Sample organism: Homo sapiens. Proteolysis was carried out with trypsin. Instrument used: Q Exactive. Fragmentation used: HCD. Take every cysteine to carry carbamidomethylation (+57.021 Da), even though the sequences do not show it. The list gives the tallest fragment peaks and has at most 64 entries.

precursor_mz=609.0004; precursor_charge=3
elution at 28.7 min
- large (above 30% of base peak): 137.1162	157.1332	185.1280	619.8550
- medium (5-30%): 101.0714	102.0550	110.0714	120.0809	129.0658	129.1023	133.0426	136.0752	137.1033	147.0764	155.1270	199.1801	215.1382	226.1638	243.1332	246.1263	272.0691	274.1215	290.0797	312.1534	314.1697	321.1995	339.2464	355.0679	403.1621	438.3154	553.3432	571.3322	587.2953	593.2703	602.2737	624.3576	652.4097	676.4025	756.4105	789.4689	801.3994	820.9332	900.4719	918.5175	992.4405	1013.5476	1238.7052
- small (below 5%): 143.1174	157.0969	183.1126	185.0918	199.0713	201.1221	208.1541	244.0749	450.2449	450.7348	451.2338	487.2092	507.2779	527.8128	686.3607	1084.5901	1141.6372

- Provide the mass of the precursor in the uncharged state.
  Using (m/z − 1.00728) × 3, the mass is 1823.979 Da.

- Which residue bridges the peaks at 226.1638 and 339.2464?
  The observed gap, 113.0826, agrees with the residue mass of leucine or isoleucine (L/I), 113.0841.

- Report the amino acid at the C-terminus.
  K, lysine.

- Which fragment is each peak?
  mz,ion
102.0550,imm. E
110.0714,imm. H
133.0426,imm. C(cam)
137.1162,y1-H2O
155.1270,y1
157.0969,internal-PS-CO
157.1332,a2
185.0918,internal-PS
185.1280,b2
208.1541,y2-H2O
215.1382,internal-LE-CO
226.1638,y2
243.1332,internal-LE
246.1263,internal-CL-CO
272.0691,internal-EC-H2O
274.1215,internal-CL
290.0797,internal-EC
314.1697,b3
321.1995,internal-PSK(+8)
339.2464,y3
403.1621,internal-LEC
438.3154,y4
450.2449,internal-PSK(+8)E
527.8128,y9^2+
553.3432,y5
571.3322,y10^2+
619.8550,y11^2+
652.4097,y6
676.4025,y12^2+
756.4105,y13^2+
789.4689,y7
820.9332,y14^2+
918.5175,y8
1238.7052,y11

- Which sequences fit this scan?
  ALECLPSK(+8)EHVDVIAK(+8) (confidence 99%)

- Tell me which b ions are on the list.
  b2 and b3.

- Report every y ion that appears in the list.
  y1, y2, y3, y4, y5, y6, y7, y8, y9, y10, y11, y12, y13 and y14.

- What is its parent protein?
  Protein RRP5 homolog (PDCD11, Q14690), residues 1751 to 1766.

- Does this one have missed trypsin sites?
  Zero missed sites.